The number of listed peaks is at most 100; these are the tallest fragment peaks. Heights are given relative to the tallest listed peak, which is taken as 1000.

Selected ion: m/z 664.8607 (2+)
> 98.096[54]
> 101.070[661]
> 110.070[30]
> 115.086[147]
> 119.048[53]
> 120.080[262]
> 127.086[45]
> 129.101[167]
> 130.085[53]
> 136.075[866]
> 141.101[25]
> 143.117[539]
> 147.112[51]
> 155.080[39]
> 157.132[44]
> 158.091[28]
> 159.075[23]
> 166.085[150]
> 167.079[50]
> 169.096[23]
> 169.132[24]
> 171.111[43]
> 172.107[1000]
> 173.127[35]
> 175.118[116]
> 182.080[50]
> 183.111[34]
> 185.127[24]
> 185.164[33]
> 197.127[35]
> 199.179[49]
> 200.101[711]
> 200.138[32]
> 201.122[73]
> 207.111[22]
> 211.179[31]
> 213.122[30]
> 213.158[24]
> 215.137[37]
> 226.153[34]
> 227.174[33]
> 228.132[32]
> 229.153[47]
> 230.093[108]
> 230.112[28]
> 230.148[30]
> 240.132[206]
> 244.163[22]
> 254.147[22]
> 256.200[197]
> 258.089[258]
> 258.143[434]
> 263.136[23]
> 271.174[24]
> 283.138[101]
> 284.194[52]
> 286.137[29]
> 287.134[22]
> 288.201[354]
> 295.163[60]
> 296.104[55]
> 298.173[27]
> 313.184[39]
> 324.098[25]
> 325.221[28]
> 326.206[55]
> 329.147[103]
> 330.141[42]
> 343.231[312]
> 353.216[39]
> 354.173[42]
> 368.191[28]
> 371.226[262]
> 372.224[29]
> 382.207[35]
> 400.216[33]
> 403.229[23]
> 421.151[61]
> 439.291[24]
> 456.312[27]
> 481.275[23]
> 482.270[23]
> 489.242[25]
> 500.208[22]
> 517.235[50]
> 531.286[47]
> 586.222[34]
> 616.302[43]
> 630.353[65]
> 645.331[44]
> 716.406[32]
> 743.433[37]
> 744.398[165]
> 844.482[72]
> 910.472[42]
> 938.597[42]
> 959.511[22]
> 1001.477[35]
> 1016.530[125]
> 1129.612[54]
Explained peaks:
a1	101.070
y1-17	158.091
a2	172.107
y1	175.118
b2	200.101
y2-17	271.174
int(IGD)	286.137
y2	288.201
b3	313.184
y6^2+	372.224
y3	403.229
y4	531.286
y5	630.353
y6	743.433
y7	844.482
y8	959.511
y9	1016.530
y10	1129.612
Rank 1: [+57.0215]-AAIGDTLVQDIR
P(correct): 70%
Runners-up: none in contention
Precursor neutral mass: 1327.707 Da

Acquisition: The proteins were cleaved with trypsin. Precursors were fragmented using HCD.